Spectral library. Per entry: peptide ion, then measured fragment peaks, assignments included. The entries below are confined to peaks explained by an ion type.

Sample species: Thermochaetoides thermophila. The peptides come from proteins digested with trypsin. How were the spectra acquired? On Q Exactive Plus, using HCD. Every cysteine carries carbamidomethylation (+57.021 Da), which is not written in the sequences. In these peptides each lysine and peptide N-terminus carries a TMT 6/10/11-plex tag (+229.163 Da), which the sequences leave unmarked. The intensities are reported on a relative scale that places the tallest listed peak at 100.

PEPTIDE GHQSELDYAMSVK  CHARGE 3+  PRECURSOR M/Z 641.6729
> 101.071 / 8 "imm(Q)"
> 110.071 / 16 "imm(H)"
> 136.075 / 20 "imm(Y)"
> 230.170 / 42 "cleaved tag"
> 375.689 / 15 "b5-H2O^2"
> 376.275 / 72 "y1"
> 384.695 / 25 "b5^2"
> 424.251 / 13 "b2"
> 441.236 / 10 "b6^2"
> 475.344 / 23 "y2"
> 489.746 / 7 "b7-H2O^2"
> 498.750 / 100 "b7^2"
> 552.308 / 8 "b3"
> 562.376 / 53 "y3"
> 580.281 / 19 "b8^2"
> 615.798 / 7 "b9^2"
> 616.302 / 7 "b9^2 iso1"
> 693.418 / 44 "y4"
> 764.453 / 28 "y5"
> 768.381 / 9 "b5"
> 927.515 / 14 "y6"
> 996.491 / 21 "b7"
> 1024.540 / 8 "y7-H2O"
Est. probability: 99%

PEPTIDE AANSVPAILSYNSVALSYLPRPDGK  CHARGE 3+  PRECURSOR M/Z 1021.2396
> 136.075 / 8 "imm(Y)"
> 169.097 / 12 "PA internal"
> 230.170 / 30 "cleaved tag"
> 273.211 / 6 "a1"
> 282.180 / 13 "PAI internal"
> 301.206 / 12 "b1"
> 344.248 / 4 "a2"
> 372.243 / 11 "b2"
> 376.275 / 9 "y1"
> 433.296 / 35 "y2"
> 486.286 / 14 "b3"
> 545.324 / 8 "a4"
> 573.318 / 50 "b4"
> 644.392 / 29 "a5"
> 645.376 / 12 "y4"
> 654.376 / 11 "b5-H2O"
> 672.387 / 100 "b5"
> 723.416 / 5 "y11^2"
> 723.921 / 6 "y11^2 iso1"
> 840.477 / 25 "b7"
> 873.492 / 6 "y14^2"
> 881.505 / 8 "y6-NH3"
> 898.529 / 18 "y6"
> 953.561 / 23 "b8"
> 955.022 / 7 "y15^2"
> 998.536 / 13 "y16^2"
> 1011.618 / 6 "y7"
> 1015.237 / 11 "precursor-H2O^3"
> 1015.567 / 27 "precursor-NH3^3"
> 1055.077 / 17 "y17^2"
> 1066.646 / 14 "b9"
> 1111.618 / 6 "y18^2"
> 1135.664 / 4 "b10-H2O"
> 1147.135 / 4 "y19^2"
> 1153.680 / 6 "b10"
> 1174.678 / 8 "y8"
> 1186.664 / 5 "y20-H2O^2"
> 1187.155 / 9 "y20-NH3^2"
> 1195.665 / 65 "y20^2"
> 1261.706 / 16 "y9"
> 1288.715 / 6 "y22^2"
> 1315.212 / 16 "b23^2"
> 1374.790 / 10 "y10"
> 1445.828 / 17 "y11"
Est. probability: 99%

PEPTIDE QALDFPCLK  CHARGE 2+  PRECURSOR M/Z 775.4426
> 230.169 / 44 "cleaved tag"
> 330.233 / 9 "a1"
> 358.227 / 33 "b1"
> 376.275 / 28 "y1"
> 401.271 / 6 "a2"
> 429.264 / 20 "b2"
> 489.359 / 11 "y2"
> 514.354 / 7 "a3"
> 542.350 / 19 "b3"
> 649.388 / 6 "y3"
> 657.375 / 100 "b4"
> 746.443 / 79 "y4"
> 766.932 / 13 "precursor-NH3^2"
> 804.441 / 39 "b5"
> 893.509 / 74 "y5"
> 1008.538 / 25 "y6"
> 1061.533 / 8 "b7"
> 1104.588 / 7 "y7-NH3"
> 1121.620 / 18 "y7"
> 1174.612 / 9 "b8"
> 1192.667 / 28 "y8"
Est. probability: 99%

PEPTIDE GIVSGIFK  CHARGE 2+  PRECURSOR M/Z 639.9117
> 120.081 / 6 "imm(F)"
> 230.170 / 100 "cleaved tag"
> 259.196 / 5 "a1"
> 287.191 / 38 "b1"
> 372.280 / 45 "a2"
> 376.275 / 63 "y1"
> 400.275 / 74 "b2"
> 471.349 / 13 "a3"
> 499.343 / 60 "b3"
> 523.343 / 55 "y2"
> 558.380 / 6 "a4"
> 586.375 / 37 "b4"
> 630.908 / 16 "precursor-H2O^2"
> 636.429 / 16 "y3"
> 643.396 / 42 "b5"
> 693.449 / 49 "y4"
> 728.486 / 24 "a6"
> 756.481 / 57 "b6"
> 780.481 / 95 "y5"
> 875.557 / 5 "a7"
> 879.549 / 76 "y6"
> 903.550 / 30 "b7"
> 992.633 / 14 "y7"
Est. probability: 99%

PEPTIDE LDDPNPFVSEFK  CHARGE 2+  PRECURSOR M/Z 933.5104
> 120.081 / 23 "imm(F)"
> 230.170 / 100 "cleaved tag"
> 315.258 / 10 "a1"
> 343.253 / 18 "b1"
> 376.275 / 81 "y1"
> 458.280 / 29 "b2"
> 523.342 / 14 "y2"
> 573.307 / 99 "b3"
> 739.419 / 23 "y4"
> 784.402 / 17 "b5"
> 838.485 / 10 "y5"
> 924.999 / 18 "precursor-NH3^2"
> 1028.520 / 10 "b7"
> 1082.608 / 30 "y7"
> 1127.591 / 10 "b8"
> 1293.702 / 48 "y9"
Est. probability: 90%